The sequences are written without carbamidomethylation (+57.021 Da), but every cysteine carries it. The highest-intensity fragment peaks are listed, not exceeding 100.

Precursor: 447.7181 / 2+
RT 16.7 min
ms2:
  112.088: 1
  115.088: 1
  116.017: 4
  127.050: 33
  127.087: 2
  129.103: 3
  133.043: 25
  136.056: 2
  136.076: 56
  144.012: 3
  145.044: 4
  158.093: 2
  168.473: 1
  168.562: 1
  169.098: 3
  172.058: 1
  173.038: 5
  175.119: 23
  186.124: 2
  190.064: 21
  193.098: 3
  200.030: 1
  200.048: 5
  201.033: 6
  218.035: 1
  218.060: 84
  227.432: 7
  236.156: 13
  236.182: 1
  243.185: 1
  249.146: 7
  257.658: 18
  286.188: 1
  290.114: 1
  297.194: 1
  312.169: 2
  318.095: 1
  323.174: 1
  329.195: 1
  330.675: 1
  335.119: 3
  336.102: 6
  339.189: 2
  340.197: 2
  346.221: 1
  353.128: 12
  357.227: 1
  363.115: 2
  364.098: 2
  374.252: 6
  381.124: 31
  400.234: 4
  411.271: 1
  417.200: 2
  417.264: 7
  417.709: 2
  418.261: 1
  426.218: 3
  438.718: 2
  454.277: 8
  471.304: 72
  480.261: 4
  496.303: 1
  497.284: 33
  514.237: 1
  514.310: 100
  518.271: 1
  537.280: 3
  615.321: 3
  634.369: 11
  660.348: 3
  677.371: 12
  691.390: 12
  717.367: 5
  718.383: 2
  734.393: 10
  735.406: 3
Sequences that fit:
  CGYPAK(+43.01)R: 90%
Molecular formula: C37H59N13O11S; Monoisotopic mass: 893.4178 Da; Precursor mass error: +4.3 ppm; Matched intensity: 65%; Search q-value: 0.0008
Assigned peaks:
y(1) 175.119
y(2) 346.221
y(3) 417.264
y(4) 514.310
y(4)^2+ 257.658
y(5) 677.371
y(5)^2+ 339.189
y(6) 734.393
b(2) 218.060
b(3) 381.124
y(1)-17 158.093
y(2)-17 329.195
y(3)-17 400.234
y(4)-18 496.303
y(4)-17 497.284
y(4)-17^2+ 249.146
y(5)-17 660.348
y(5)-17^2+ 330.675
y(6)-17 717.367
b(2)-18 200.048
b(3)-18 363.115
a(1) 133.043
a(2) 190.064
a(3) 353.128
parent-18^2+ 438.718
internal-PA 169.098
internal-PAK(+43.01) 340.197
immonium R-17 112.088
immonium Y 136.076

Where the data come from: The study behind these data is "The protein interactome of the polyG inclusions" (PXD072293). The sample material stems from Homo sapiens. The sample: strain: HEK293T; material: cells; genotype: nuclear polyG-EGFP overexpression; treatment: transfection with polyG-EGFP plasmid; time: 48 hours post transfection; extract: purified sarcosyl-insoluble inclusion fraction. Proteins were cut into peptides with trypsin. Mass spectrometer timsTOF Pro, fragmentation HCD.